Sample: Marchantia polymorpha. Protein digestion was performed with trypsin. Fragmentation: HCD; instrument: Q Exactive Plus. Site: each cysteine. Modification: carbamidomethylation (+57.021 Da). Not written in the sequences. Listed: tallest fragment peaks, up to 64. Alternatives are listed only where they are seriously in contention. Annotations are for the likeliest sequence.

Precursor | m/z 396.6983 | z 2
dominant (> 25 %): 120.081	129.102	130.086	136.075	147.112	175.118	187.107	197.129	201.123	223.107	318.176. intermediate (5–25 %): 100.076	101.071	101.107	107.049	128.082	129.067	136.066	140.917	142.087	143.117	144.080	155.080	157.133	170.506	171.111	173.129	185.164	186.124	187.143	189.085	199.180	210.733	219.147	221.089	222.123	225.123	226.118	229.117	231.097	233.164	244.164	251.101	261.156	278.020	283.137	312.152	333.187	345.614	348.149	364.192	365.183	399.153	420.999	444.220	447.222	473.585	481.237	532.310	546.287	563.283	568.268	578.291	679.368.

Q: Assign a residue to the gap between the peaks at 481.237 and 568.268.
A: A difference of 87.031 is observed; it matches serine (S), residue mass 87.032.

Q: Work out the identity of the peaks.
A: imm Q = 101.071; imm K = 101.107; y1-H2O = 129.102; y1-NH3 = 130.086; imm Y = 136.075; y1 = 147.112; a2 = 197.129; b2 = 225.123; y2 = 261.156; b3 = 312.152; y3 = 318.176; y4 = 481.237; y5 = 568.268

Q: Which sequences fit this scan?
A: (pyro)-QLSYGNK
P(correct): 0.99
Other possibilities: n/a